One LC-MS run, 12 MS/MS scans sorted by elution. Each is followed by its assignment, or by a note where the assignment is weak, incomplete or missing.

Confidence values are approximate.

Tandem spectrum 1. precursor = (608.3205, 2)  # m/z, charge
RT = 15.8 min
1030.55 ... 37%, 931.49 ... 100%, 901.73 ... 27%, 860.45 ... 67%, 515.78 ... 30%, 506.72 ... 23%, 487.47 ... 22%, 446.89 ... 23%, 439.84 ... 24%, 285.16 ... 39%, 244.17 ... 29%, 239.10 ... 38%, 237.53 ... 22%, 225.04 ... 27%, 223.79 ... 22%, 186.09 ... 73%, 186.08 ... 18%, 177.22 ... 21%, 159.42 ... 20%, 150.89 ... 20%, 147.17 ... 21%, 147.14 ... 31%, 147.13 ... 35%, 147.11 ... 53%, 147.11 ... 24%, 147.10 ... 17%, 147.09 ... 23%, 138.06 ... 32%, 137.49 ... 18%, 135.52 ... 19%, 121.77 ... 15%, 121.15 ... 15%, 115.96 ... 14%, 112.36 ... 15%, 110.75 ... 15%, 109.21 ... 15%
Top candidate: ANVATSDQGKPK 85%
Precursor error: +0.8 ppm
Share of listed intensity explained: 41%
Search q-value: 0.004
Fragment ions: y9 931.49; b2 186.09; y8 860.45; y1 147.11; b3 285.16; y10 1030.55; y10^2 515.78; y2 244.17

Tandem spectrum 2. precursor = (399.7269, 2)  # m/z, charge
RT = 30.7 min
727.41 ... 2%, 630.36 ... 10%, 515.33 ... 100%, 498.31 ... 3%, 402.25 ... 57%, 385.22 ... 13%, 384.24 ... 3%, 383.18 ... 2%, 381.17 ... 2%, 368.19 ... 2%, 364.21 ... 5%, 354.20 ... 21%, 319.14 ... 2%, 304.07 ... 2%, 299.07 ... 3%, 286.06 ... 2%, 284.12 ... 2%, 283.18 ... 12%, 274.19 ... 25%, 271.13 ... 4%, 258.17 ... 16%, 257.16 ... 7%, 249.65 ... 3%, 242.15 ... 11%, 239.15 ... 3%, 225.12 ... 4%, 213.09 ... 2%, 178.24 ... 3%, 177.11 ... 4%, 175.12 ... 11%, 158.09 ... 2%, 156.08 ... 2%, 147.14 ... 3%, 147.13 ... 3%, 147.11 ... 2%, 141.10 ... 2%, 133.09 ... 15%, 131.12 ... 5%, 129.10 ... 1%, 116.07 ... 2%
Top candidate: APDLQVR 60%; APDLVQR 15%
Fragment ions, assuming the first: y4 515.33; y3 402.25; y2 274.19; y4^2 258.17; y3-17 385.22; internal LQ 242.15; y1 175.12; y5 630.36; y2-17 257.16; y6^2 364.21; y4-17 498.31; y4-17^2 249.65; y3-18 384.24; y1-17 158.09; internal PD 213.09; a2 141.10; y6 727.41; b3 284.12

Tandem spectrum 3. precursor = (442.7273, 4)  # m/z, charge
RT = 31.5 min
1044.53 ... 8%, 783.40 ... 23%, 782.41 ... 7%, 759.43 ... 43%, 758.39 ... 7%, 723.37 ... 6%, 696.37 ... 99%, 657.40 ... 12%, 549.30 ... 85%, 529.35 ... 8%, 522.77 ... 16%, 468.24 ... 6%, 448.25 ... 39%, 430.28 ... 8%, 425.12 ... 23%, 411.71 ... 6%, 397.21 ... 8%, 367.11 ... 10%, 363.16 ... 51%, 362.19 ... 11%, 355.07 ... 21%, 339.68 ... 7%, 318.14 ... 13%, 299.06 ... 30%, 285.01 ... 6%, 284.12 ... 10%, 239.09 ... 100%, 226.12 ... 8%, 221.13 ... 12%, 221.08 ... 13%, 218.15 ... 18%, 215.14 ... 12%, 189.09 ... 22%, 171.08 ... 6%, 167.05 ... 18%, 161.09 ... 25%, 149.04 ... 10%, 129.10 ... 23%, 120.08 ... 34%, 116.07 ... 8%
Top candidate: AVPGEPATPDKKENDAK via the M+1 peak 40%
Fragment ions: y1-18 129.10; y2 218.15; y9^2 522.77; y9 1044.53; b8 723.37

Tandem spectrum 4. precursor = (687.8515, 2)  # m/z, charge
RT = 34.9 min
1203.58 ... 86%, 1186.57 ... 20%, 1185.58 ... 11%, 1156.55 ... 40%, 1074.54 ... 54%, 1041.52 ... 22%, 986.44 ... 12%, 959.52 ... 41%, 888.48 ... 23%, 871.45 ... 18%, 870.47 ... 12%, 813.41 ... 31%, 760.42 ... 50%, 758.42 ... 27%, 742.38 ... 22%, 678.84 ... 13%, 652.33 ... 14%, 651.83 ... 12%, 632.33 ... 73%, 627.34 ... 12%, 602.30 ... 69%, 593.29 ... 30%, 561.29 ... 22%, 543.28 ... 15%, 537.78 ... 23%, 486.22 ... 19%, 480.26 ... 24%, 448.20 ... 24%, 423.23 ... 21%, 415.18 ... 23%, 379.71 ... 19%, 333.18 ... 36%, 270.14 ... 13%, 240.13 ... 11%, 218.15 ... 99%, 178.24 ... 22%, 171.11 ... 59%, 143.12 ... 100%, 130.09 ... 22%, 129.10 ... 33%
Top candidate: AVEDAQKALDDAK via the M+1 peak 99%
Share of listed intensity explained: 87%
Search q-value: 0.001
Fragment ions: a2 143.12; y2 218.15; y11 1203.58; y6 632.33; y11^2 602.30; b2 171.11; y10 1074.54; y7 760.42; y9 959.52; b11 1156.55; y3 333.18; y1-18 129.10; b8 813.41; y11-18^2 593.29; y4 448.20; y9^2 480.26; y10^2 537.78; b4 415.18; y8 888.48; y1-17 130.09; y5 561.29; b10 1041.52; b7 742.38; b5 486.22; y8-17 871.45; y5-18 543.28; y12^2 M+1 652.33; y8-18 870.47; y12^2 651.83; y11-18 1185.58

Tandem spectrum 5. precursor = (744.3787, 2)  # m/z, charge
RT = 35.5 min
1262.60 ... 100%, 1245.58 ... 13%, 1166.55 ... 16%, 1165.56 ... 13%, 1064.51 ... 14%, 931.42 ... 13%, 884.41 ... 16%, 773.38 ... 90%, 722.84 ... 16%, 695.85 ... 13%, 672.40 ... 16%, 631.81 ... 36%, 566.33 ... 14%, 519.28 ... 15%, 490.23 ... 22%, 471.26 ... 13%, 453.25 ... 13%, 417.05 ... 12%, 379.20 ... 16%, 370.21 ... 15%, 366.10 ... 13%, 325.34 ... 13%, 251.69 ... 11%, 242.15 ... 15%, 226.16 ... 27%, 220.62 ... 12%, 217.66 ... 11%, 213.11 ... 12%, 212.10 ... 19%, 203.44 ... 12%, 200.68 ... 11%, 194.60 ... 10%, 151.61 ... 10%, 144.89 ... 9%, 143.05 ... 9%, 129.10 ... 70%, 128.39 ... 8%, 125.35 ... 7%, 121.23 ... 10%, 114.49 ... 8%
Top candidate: PKPTYQPASDQQK 90%
Precursor error: +0.8 ppm
Share of listed intensity explained: 54%
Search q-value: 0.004
Fragment ions: y11 1262.60; y7 773.38; y1-18 129.10; y11^2 631.81; b2 226.16; internal PTYQ 490.23; y8-17 884.41; y9 1064.51; y12^2 695.85; y11-17 1245.58; y10 1165.56

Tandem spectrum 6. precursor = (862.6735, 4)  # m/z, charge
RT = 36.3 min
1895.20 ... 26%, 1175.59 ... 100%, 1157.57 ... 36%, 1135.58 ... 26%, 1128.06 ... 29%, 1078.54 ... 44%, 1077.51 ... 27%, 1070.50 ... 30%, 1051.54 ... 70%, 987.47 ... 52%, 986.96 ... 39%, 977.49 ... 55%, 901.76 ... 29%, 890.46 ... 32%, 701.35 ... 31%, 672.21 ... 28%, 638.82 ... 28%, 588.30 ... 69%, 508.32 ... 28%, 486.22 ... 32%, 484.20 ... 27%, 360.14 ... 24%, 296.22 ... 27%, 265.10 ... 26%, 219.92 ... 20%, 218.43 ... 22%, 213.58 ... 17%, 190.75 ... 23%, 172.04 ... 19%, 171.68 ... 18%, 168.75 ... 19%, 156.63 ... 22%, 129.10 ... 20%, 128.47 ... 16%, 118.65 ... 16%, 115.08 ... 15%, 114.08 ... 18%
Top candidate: TEEKPQEEVSSTPSDKAEVVTPTSAEKETANK via the M+1 peak 90%
Share of listed intensity explained: 54%
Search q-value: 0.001
Fragment ions: y11 1175.59; y20^2 1051.54; y11^2 588.30; y9 977.49; y10 1078.54; b18^2 986.96; b8^2 486.22; y8 890.46; y20^3 701.35; b9 1070.50; y12^2 638.82; internal PQEE 484.20; b20-17^2 1077.51; b3 360.14; y1-18 129.10

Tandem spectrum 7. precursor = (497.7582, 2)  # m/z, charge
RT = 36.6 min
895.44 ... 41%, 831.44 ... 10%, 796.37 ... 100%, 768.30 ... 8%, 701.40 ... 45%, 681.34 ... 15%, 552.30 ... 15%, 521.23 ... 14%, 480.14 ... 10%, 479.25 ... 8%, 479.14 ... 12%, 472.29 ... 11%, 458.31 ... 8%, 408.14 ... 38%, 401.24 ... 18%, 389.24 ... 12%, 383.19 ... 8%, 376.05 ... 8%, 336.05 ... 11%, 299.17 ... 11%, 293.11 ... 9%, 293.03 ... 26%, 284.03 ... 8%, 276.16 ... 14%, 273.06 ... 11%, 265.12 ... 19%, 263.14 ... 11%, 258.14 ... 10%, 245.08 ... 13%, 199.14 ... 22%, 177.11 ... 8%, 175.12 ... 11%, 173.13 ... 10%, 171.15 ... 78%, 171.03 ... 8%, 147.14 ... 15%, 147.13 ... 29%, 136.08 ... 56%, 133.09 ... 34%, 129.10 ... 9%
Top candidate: VVDEYIEK 99%
Precursor error: -0.0 ppm
Share of listed intensity explained: 58%
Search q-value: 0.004
Fragment ions: y6 796.37; a2 171.15; Y immonium 136.08; y7 895.44; internal DEY 408.14; b2 199.14; internal EY-28 265.12; y4 552.30; y5 681.34; y2 276.16; internal DEYI 521.23; internal DE 245.08; y3 389.24; y2-18 258.14; y1-18 129.10; internal EY 293.11

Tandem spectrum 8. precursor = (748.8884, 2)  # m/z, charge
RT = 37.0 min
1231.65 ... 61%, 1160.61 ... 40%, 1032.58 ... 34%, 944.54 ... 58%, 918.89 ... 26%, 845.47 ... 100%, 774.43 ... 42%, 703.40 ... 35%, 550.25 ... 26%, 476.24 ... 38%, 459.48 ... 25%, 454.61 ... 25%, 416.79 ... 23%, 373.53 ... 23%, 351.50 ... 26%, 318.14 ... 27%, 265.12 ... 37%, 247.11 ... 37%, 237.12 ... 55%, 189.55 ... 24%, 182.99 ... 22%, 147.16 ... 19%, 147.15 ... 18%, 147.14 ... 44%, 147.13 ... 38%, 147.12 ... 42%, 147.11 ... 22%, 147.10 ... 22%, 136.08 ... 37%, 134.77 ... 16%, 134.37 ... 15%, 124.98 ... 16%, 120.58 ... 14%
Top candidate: YTAESVAAVKEAEK via the M+1 peak 99%
Share of listed intensity explained: 52%
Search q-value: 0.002
Fragment ions: y8 845.47; y12 1231.65; y9 944.54; a2 237.12; y7 774.43; y11 1160.61; y4 476.24; Y immonium 136.08; b2 265.12; b2-18 247.11; y6 703.40; b3-18 318.14

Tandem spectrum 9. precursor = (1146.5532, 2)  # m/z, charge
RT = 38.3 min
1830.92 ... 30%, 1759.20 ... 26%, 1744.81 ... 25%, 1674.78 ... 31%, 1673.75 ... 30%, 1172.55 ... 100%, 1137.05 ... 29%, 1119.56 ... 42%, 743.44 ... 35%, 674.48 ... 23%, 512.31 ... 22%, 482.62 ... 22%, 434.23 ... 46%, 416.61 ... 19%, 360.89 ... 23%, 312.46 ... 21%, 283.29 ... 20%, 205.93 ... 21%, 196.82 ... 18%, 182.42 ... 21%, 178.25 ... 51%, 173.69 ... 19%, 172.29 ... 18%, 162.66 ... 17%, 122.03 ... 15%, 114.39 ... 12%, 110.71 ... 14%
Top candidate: NVVERTEQSEPSSTEAIASEK via the M+1 peak 60%
Fragment ions: b10 1172.55; y4 434.23; y11 1119.56; b15 1673.75; p-18^2 1137.05; b16 1744.81

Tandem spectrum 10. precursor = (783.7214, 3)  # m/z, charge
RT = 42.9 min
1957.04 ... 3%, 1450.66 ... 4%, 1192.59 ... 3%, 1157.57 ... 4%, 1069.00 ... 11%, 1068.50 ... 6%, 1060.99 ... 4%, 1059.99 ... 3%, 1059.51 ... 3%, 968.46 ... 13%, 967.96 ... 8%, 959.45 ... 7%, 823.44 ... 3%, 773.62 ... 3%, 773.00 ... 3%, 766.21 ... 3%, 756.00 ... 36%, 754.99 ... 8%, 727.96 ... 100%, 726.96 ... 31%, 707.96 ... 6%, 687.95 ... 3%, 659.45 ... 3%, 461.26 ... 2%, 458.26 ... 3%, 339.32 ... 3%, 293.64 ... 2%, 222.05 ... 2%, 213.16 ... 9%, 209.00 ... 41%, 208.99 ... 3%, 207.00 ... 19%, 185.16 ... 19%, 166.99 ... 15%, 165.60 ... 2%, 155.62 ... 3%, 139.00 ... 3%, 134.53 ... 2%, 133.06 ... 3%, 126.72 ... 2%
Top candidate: VISNPTSSLEEGKEVKTDEATN via the M+1 peak 60%
Fragment ions: a2 185.16; y18^2 M+1 968.46; y20^2 M+1 1069.00; b2 213.16; y18^2 967.96; y18-17^2 959.45; y20^2 1068.50; b11 1157.57; y1 133.06; y20-17^2 1059.99

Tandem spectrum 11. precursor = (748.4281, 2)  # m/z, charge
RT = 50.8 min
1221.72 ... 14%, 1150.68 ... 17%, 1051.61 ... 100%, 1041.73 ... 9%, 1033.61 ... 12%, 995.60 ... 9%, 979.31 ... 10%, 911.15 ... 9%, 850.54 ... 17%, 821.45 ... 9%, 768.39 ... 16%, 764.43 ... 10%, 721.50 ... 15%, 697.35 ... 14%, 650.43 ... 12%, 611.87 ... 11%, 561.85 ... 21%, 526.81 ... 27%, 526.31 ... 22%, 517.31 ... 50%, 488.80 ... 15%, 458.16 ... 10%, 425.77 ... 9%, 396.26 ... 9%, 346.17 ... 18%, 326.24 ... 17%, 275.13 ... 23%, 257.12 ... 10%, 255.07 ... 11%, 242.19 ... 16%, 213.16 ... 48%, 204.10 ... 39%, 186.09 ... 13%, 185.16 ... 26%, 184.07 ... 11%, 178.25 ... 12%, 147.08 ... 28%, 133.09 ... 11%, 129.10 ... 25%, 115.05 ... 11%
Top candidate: VLLKPAVEGSGVAAGGA 99%
Precursor error: +0.7 ppm
Share of listed intensity explained: 72%
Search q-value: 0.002
Fragment ions: b11 1051.61; b11-18^2 517.31; b2 213.16; y3 204.10; y2 147.08; b11^2 M+1 526.81; a2 185.16; y4 275.13; b11^2 526.31; y5 346.17; b8 850.54; b3 326.24; b12 1150.68; internal LK 242.19; b7 721.50; b10-18^2 488.80; b13 1221.72; y3-18 186.09; b11-18 1033.61; internal GG 115.05; y4-18 257.12; internal KPAV 396.26; b8^2 425.77

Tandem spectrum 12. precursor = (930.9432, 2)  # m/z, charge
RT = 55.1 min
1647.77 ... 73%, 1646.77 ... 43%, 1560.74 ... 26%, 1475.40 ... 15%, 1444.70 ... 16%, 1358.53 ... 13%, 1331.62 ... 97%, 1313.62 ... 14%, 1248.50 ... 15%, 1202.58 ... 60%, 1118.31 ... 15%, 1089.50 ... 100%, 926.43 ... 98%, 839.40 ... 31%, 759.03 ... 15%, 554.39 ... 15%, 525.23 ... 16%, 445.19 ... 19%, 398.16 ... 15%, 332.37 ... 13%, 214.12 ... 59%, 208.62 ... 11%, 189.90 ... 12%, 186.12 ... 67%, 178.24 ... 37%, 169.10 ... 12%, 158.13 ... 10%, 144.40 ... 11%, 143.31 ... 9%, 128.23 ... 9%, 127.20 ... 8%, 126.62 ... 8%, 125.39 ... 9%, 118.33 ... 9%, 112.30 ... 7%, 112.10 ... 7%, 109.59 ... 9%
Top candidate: NVSDIELYSQTNGTYR via the M+1 peak 90%
Share of listed intensity explained: 69%
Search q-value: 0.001
Fragment ions: y9 1089.50; y8 926.43; y11 1331.62; y14 M+1 1647.77; a2 186.12; y10 1202.58; b2 214.12; y14 1646.77; y7 839.40; internal SDIE 445.19; y12 1444.70; b4-18 398.16; y11-18 1313.62

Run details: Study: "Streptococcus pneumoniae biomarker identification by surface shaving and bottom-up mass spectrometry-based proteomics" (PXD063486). The origin of the sample is Streptococcus pneumoniae. Experimental condition: strain: CCUG 17113; material: intact cells (surface-shaved peptides); medium: Columbia agar with 5% horse blood; time: 18 h (stationary phase); extract: trypsin surface shaving; method: Orbitrap Fusion Lumos, DDA. The digestion used trypsin.